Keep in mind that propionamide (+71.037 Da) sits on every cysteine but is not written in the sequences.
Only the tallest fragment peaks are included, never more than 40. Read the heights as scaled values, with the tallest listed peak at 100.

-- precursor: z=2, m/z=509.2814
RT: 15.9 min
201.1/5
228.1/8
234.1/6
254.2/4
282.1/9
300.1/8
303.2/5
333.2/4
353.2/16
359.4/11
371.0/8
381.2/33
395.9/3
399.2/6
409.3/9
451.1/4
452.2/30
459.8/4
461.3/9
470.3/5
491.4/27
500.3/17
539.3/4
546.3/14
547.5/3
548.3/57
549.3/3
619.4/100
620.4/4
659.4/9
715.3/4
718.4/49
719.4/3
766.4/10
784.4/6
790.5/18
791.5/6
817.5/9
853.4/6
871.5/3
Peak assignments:
234.1	y2
333.2	y3
461.3	y4
548.3	y5
619.4	y6
718.4	y7
817.5	y8
409.3	y8(2+)
201.1	b2
300.1	b3
399.2	b4
470.3	b5
784.4	b8
282.1	b3-H2O
381.2	b4-H2O
452.2	b5-H2O
539.3	b6-H2O
766.4	b8-H2O
853.4	b9-H2O
500.3	precursor-H2O(2+)
549.3	y5 M+1
620.4	y6 M+1
719.4	y7 M+1
Call: EAVVASQVSK
Match confidence: high
Elemental formula: C43H76N12O16; Calculated monoisotopic mass: 1016.5502 Da; Explained intensity: 73%; Cleavages seen: 7 of 9; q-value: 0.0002; Stretches of unproven order: E1-A2, S9-K10

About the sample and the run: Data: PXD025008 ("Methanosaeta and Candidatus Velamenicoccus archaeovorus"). Experimental condition: run type: fraction series; organism: Methanosaeta and Candidatus Velamenicoccus archaeovorus (enrichment culture); material: cells; medium: methanogenic medium with limonene as carbon source; extract: 10 000 S pellet (10kS cells); fraction: gel slice 02. Protease: trypsin. The spectra come from LTQ Orbitrap Velos, and fragmentation was by CID. Fragments were measured at unit resolution, so match them within 0.5 m/z.